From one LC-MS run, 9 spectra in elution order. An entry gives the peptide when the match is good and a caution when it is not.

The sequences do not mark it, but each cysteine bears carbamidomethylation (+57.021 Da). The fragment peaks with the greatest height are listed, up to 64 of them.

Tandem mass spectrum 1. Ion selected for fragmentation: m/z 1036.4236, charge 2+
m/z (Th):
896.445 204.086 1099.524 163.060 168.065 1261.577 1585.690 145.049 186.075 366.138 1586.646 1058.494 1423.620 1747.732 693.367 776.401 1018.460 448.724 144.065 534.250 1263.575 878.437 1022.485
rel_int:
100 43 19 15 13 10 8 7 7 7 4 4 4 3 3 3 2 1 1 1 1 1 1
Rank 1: none found

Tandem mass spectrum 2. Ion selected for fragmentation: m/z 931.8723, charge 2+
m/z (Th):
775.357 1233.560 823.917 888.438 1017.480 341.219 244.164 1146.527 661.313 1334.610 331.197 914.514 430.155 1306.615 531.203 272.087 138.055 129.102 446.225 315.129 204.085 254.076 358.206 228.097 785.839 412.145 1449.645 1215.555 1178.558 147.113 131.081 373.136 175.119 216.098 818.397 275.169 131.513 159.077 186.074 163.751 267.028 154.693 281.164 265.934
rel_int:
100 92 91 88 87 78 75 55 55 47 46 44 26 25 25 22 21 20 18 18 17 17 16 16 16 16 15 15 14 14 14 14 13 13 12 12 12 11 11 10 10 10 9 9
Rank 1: none found

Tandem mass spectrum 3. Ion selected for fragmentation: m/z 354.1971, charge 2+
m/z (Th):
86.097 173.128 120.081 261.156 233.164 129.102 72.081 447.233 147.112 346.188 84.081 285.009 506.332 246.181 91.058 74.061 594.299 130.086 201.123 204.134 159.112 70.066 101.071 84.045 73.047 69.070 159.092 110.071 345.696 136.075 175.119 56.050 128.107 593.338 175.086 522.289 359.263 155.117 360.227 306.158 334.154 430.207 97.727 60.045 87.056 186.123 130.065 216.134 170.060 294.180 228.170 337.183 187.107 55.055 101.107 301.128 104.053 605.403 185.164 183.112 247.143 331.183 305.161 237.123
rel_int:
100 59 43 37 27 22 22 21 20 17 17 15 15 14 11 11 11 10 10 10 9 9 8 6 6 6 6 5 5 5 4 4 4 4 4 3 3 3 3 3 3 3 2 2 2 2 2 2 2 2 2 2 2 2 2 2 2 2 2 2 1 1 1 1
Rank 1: unknown

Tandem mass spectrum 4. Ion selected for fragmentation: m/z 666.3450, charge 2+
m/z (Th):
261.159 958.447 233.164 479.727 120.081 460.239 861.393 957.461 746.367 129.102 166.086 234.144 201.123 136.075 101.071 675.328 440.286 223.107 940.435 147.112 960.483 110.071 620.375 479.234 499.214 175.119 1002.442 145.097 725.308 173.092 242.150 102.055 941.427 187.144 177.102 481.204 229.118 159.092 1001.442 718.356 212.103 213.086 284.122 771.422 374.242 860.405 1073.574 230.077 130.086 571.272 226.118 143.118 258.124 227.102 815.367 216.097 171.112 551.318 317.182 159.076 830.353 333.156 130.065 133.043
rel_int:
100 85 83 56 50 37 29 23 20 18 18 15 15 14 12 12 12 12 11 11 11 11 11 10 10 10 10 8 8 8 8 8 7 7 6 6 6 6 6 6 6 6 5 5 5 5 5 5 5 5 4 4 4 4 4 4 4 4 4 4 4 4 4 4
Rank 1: unidentified

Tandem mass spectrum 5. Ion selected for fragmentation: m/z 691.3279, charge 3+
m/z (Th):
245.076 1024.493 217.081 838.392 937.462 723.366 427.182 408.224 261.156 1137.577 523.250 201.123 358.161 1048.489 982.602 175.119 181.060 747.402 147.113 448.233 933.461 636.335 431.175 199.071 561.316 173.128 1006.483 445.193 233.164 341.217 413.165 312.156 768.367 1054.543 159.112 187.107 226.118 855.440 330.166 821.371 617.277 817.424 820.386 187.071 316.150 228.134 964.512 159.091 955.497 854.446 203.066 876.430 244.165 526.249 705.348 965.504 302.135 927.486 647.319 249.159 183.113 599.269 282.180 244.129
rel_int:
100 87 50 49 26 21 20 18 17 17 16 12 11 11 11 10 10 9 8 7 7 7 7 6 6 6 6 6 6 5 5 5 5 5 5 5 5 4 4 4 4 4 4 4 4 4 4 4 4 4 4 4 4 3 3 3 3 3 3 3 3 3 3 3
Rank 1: unassigned

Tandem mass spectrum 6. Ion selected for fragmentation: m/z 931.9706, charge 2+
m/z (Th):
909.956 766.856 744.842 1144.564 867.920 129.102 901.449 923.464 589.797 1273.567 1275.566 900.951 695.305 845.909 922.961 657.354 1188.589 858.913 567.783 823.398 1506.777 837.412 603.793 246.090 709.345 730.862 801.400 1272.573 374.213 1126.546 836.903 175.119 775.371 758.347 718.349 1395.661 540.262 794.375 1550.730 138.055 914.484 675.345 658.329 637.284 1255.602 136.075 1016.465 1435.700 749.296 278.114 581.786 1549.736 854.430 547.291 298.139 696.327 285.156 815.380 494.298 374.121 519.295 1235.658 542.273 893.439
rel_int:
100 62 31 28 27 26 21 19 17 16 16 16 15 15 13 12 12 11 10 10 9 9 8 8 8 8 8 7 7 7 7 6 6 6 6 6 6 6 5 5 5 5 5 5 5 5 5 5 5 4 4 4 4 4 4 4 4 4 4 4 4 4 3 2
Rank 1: unknown

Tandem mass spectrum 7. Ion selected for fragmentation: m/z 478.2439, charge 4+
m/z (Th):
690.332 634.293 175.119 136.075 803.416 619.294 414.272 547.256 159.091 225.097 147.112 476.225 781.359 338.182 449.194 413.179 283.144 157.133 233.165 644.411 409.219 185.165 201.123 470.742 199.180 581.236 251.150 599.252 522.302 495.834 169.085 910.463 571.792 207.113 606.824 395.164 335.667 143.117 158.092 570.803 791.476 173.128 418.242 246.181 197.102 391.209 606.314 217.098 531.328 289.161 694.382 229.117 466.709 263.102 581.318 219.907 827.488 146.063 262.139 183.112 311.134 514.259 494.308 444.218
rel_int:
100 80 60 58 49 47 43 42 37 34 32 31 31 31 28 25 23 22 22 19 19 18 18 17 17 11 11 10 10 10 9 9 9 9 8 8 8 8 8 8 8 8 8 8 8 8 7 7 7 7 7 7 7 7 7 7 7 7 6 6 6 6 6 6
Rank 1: no confident match
Part of the spectrum fits: SSHTWVALSHIAGLCNR, 4+, precursor 477.99. Ions: y1+ 175.119, y2+ 289.161, b4+ 413.179, y3+ 449.194, y5+ 619.294, y6+ 690.332, y7+ 803.416

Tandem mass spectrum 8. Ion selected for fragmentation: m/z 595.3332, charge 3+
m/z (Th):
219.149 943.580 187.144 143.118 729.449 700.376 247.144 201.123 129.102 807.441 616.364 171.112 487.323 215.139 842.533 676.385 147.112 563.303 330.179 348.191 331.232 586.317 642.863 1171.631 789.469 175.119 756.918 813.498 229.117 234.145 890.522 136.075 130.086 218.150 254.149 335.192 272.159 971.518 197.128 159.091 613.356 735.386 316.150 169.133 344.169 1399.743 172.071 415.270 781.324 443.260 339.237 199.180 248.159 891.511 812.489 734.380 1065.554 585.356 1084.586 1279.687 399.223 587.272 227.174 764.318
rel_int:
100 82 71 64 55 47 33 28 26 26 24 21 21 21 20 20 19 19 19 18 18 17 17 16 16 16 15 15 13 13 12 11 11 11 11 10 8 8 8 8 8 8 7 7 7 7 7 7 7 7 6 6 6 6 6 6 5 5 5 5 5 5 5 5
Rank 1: unidentified
Part of the spectrum fits: FVTILEGVLAK, 2+, precursor 595.36. Ions: y1+ 147.112, y2+ 218.150, b2+ 247.144, y3+ 331.232, b3+ 348.191, y5+ 487.323, y6+ 616.364, y7+ 729.449, y8+ 842.533, y9+ 943.580

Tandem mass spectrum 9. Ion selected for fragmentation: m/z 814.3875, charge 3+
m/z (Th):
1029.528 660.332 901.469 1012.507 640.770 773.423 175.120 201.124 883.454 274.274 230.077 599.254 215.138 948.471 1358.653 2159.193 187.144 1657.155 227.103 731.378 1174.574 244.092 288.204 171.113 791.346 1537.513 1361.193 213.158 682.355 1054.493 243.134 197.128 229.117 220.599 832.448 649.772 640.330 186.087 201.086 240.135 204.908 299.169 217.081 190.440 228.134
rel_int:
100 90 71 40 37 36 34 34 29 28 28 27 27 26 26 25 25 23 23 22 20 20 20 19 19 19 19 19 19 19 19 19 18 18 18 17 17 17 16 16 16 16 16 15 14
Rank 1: unassigned

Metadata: The material is from Mus musculus. Sample details: material: whole brain; genotype: wild type (Grb2 fl/fl control). Enzyme: trypsin. The fragmentation method was HCD, and the measurements were made on Q Exactive Plus.